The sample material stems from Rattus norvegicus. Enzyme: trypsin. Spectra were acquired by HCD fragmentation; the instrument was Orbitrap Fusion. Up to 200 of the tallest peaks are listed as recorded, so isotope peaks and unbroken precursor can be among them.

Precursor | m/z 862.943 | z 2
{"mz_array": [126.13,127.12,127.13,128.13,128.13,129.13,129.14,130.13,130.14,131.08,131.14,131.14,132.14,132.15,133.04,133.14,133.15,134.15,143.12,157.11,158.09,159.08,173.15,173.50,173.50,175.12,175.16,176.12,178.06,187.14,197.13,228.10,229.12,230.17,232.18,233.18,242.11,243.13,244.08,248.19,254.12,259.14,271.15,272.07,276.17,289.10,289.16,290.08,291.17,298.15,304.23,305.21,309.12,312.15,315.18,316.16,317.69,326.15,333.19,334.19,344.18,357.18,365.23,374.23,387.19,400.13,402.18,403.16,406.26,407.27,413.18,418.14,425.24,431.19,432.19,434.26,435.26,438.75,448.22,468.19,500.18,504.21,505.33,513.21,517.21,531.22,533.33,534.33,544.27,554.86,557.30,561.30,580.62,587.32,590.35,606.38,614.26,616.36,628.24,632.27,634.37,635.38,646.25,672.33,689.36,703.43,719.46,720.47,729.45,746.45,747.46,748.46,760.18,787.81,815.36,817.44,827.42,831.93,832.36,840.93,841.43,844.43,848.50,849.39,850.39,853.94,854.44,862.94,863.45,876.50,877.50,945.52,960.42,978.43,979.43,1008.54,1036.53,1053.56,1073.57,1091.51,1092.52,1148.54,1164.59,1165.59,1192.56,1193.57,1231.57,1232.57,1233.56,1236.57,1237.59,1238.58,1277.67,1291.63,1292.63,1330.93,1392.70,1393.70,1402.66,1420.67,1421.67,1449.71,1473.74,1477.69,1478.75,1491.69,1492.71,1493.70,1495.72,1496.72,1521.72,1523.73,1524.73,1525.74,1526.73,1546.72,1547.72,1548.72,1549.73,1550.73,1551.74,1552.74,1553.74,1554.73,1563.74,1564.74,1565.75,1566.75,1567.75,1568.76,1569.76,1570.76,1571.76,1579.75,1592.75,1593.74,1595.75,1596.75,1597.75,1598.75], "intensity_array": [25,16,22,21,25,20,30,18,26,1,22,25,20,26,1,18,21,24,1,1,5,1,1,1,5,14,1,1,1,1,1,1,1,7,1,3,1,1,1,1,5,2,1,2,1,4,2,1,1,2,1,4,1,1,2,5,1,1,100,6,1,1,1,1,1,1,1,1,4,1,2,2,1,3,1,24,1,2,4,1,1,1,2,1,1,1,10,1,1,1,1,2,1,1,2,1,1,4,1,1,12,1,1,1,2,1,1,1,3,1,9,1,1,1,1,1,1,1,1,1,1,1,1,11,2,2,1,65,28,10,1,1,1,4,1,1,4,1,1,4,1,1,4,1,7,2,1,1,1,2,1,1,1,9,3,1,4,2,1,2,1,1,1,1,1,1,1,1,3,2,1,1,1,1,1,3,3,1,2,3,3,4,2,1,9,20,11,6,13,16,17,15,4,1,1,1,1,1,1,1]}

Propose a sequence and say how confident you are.
[TMTpro]-EVTIEC[Carbamidomethyl]QIDGTR [0.99]

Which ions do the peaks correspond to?
175.12 = y1; 276.17 = y2; 333.19 = y3; 448.22 = y4; 561.30 = y5; 689.36 = y6; 849.39 = y7; 978.43 = y8; 1091.51 = y9; 1192.56 = y10; 1291.63 = y11; 434.26 = b1; 533.33 = b2; 634.37 = b3; 747.46 = b4; 876.50 = b5; 1036.53 = b6; 1164.59 = b7; 1277.67 = b8; 1392.70 = b9; 1449.71 = b10; 157.11 = y1-H2O; 158.09 = y1-NH3; 259.14 = y2-NH3; 315.18 = y3-H2O; 316.16 = y3-NH3; 431.19 = y4-NH3; 544.27 = y5-NH3; 672.33 = y6-NH3; 832.36 = y7-NH3; 960.42 = y8-H2O; 616.36 = b3-H2O; 729.45 = b4-H2O; 406.26 = a1; 505.33 = a2; 606.38 = a3; 719.46 = a4; 848.50 = a5; 1008.54 = a6; 853.94 = parent-H2O++; 862.94 = parent++; 131.08 = internal GT-CO; 159.08 = internal GT; 229.12 = internal ID; 243.13 = internal IE; 272.07 = internal EC[Carbamidomethyl]-H2O; 289.10 = internal C[Carbamidomethyl]Q; 290.08 = internal EC[Carbamidomethyl]; 344.18 = internal TIE; 357.18 = internal QID; 387.19 = internal IDGT; 400.13 = internal EC[Carbamidomethyl]Q-H2O; 402.18 = internal C[Carbamidomethyl]QI; 403.16 = internal IEC[Carbamidomethyl]; 418.14 = internal EC[Carbamidomethyl]Q; 504.21 = internal TIEC[Carbamidomethyl]; 517.21 = internal C[Carbamidomethyl]QID; 531.22 = internal IEC[Carbamidomethyl]Q; 133.04 = Imm-C(cam); 305.21 = tag ion; 126.13 = reporter; 127.12 = reporter; 127.13 = reporter; 128.13 = reporter; 128.13 = reporter; 129.13 = reporter; 129.14 = reporter; 130.13 = reporter; 130.14 = reporter; 131.14 = reporter; 131.14 = reporter; 132.14 = reporter; 132.15 = reporter; 133.14 = reporter; 133.15 = reporter; 134.15 = reporter; 176.12 = y1 iso1; 334.19 = y3 iso1; 407.27 = a1 iso1; 432.19 = y4-NH3 iso1; 435.26 = b1 iso1; 534.33 = b2 iso1; 635.38 = b3 iso1; 720.47 = a4 iso1; 748.46 = b4 iso1; 850.39 = y7 iso1; 854.44 = parent-H2O++ iso1; 863.45 = parent++ iso1; 877.50 = b5 iso1; 979.43 = y8 iso1; 1092.52 = y9 iso1; 1165.59 = b7 iso1; 1193.57 = y10 iso1; 1292.63 = y11 iso1; 1393.70 = b9 iso1

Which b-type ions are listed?
b1, b2, b3, b4, b5, b6, b7, b8, b9 and b10.

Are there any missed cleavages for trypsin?
No missed sites.

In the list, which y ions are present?
y1, y2, y3, y4, y5, y6, y7, y8, y9, y10 and y11.